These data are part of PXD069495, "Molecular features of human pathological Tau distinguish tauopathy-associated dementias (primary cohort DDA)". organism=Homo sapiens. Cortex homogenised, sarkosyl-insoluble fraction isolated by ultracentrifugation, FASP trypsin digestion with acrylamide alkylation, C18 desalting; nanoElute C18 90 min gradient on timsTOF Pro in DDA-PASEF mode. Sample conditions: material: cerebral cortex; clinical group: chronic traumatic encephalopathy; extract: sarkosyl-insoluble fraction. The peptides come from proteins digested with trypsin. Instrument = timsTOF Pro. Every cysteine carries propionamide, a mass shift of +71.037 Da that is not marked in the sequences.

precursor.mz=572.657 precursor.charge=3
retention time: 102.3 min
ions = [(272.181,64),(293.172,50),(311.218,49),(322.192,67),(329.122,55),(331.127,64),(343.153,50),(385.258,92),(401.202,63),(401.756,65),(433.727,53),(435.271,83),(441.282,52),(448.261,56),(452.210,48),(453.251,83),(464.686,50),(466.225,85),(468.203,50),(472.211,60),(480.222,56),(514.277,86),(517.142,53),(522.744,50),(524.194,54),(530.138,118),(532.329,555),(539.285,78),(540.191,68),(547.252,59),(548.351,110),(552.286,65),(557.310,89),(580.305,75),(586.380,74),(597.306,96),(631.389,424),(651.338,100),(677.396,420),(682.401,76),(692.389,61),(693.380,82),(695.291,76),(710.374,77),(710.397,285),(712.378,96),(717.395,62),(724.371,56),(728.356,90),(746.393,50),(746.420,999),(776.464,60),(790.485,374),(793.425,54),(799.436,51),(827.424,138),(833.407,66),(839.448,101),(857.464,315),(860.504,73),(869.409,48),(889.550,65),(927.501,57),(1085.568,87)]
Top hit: LSQNLDGVVIELLFR
Posterior probability: 99%
Modifications: none; Chemical formula: C78H130N20O23; Share of listed intensity explained: 19%; Bond coverage: 6 of 14; Protein: Protein EFR3 homolog B (EFR3B, Q9Y2G0); Taxon: Homo sapiens
Identified fragments:
* 435.27 = y3
* 548.35 = y4
* 677.40 = y5
* 790.49 = y6
* 889.55 = y7
* 728.36 = b7
* 827.42 = b8
* 793.43 = y14-17(2+)
* 539.29 = b5-17